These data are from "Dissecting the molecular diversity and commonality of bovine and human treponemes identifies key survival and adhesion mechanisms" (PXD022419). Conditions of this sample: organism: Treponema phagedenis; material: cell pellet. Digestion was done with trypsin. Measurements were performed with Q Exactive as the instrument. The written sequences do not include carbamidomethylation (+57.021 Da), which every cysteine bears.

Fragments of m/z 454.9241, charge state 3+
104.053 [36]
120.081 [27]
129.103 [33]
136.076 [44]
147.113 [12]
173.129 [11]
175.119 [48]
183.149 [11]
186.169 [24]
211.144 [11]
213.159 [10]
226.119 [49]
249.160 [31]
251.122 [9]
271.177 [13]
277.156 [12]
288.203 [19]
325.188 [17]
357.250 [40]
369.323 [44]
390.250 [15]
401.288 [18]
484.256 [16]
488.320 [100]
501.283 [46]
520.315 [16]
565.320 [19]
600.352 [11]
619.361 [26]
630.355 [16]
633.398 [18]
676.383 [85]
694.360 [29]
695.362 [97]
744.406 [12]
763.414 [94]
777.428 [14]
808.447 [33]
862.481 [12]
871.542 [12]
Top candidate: KFPQVSGMSLLR
P(correct): 0.99
Runners-up: none
Modified residues: none
Precursor mass error: +1.1 ppm
Backbone bonds with an ion: 8 of 11
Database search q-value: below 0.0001
Protein: Single-stranded-DNA-specific exonuclease RecJ (recJ, A0A0B7GSF0)
Precursor neutral mass: 1361.750 Da
Matched peaks:
104.053 → imm(M)
120.081 → imm(F)
175.119 → y1
226.119 → int PQ
271.177 → y2-NH3
288.203 → y2
325.188 → int PQV
401.288 → y3
484.256 → b4-NH3
488.320 → y4
501.283 → b4
600.352 → b5
619.361 → y5
676.383 → y6
744.406 → b7
763.414 → y7
862.481 → y8